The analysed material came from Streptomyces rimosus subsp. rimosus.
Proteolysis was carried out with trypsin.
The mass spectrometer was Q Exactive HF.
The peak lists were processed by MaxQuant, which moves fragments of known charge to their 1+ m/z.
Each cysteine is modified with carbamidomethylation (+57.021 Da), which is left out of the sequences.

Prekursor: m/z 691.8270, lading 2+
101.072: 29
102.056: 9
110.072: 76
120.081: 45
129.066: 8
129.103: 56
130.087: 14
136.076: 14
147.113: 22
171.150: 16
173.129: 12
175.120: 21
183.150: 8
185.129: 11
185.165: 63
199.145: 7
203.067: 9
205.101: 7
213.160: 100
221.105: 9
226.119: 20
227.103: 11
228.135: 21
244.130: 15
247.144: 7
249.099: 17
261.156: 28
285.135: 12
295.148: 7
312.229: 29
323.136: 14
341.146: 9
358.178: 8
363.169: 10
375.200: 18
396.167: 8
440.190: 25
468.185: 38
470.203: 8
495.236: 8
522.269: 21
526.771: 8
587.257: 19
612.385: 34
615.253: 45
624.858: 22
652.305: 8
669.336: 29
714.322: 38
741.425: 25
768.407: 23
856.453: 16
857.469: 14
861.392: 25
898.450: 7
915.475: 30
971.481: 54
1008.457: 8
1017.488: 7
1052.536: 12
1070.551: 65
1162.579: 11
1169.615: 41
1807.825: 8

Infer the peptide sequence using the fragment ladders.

Given a precursor m/z of 691.8270 and a charge of 2+, the neutral mass equals 1381.639 Da.

y series, read from the C-terminus, beginning at water plus a proton (19.018):
y1 147.113: +128.095 = K
y2 261.156: +114.043 = N
y3 375.200: +114.044 = N
y4 522.269: +147.069 = F
y5 669.336: +147.067 = F
y6 768.407: +99.071 = V
y7 915.475: +147.068 = F
y8 1052.536: +137.061 = H
What remains between the final y ion and the whole peptide (MH+)? 330.11 = an unresolved gap

With a proton (1.007) as the starting point, the b ladder from the N-terminus reads:
b2 203.067: +202.060 = perhaps A + M, or D + S (order unknown)
b4 468.185: +265.118 = perhaps H + Q (order unknown)
b5 615.253: +147.068 = F
b6 714.322: +99.069 = V
b7 861.392: +147.070 = F
b8 1008.457: +147.065 = F
The whole peptide (MH+ - H2O) lies 356.18 above the last b ion, matching an unresolved gap

Joining the ladders at b 203.067 and y 1052.536: 128.05 = Q

What the steps support is [202.060]QHFVFFNNK; they leave the rest open.

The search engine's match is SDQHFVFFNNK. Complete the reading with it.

SD accounts for the 202.060 gap (calc. 202.059).
Peptide mass: 1381.641 Da (calculated).

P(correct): 0.99
Interpreted peaks: [(110.072, "imm H"), (129.103, "y1-H2O"), (615.253, "b5"), (120.081, "imm F"), (468.185, "b4"), (714.322, "b6"), (915.475, "y7"), (101.072, "imm Q"), (669.336, "y5"), (261.156, "y2"), (440.190, "a4"), (861.392, "b7"), (768.407, "y6"), (147.113, "y1"), (522.269, "y4"), (587.257, "a5"), (375.200, "y3"), (244.130, "y2-NH3"), (130.087, "y1-NH3"), (1052.536, "y8"), (203.067, "b2"), (526.771, "y8^2"), (652.305, "y5-NH3"), (1008.457, "b8"), (898.450, "y7-NH3")]